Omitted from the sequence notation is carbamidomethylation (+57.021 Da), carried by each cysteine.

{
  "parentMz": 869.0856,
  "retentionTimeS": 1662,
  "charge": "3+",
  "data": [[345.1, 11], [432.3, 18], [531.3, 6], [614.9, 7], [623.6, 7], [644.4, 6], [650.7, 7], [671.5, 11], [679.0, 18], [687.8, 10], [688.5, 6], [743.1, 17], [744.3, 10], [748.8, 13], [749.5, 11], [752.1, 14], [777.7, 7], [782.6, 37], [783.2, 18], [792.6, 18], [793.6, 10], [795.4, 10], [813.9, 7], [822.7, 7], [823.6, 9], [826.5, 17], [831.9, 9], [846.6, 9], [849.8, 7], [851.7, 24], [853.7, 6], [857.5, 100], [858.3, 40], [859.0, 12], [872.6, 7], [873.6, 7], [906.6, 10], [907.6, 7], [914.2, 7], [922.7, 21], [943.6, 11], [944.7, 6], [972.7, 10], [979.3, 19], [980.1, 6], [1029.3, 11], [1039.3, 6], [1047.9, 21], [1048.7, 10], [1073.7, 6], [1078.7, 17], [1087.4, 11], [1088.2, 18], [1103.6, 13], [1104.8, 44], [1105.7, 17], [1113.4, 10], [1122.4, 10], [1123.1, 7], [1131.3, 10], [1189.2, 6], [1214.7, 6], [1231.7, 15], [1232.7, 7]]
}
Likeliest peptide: EMHNHLLFSHQQCAPMLVSPTK
ID confidence: almost certain
Modifications: only the fixed ones | Theoretical neutral mass: 2604.2400 Da | Precursor mass error: -1.9 ppm | Intensity explained: 44% | Cleavages seen: 14 of 21 | Measured neutral mass: 2604.235 Da
Matched peaks:
mz,ion
345.1,y3
432.3,y4
531.3,y5
644.4,y6
671.5,y12-H2O++
679.0,b11-H2O++
687.8,b11++
743.1,b12-H2O++
752.1,b12++
782.6,y20+++
792.6,y14++
831.9,b13++
872.6,y8
922.7,y16++
943.6,y9
944.7,y9 isotope
972.7,b16-H2O++
979.3,y17++
1047.9,y18++
1078.7,b18-H2O++
1103.6,y10
1104.8,y19++
1131.3,b19++
1214.7,y11-NH3
1231.7,y11
1232.7,y11 isotope

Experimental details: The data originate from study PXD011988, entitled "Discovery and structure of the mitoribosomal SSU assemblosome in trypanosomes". The sample analysed here came from Trypanosoma brucei brucei TREU927. Experimental condition: strain: TREU927; material: affinity-purified mitoribosomal small subunit assembly intermediate. The digesting enzyme was trypsin. Instrument used: LTQ Orbitrap Elite. Fragments were measured at unit resolution, so match them within 0.5 m/z.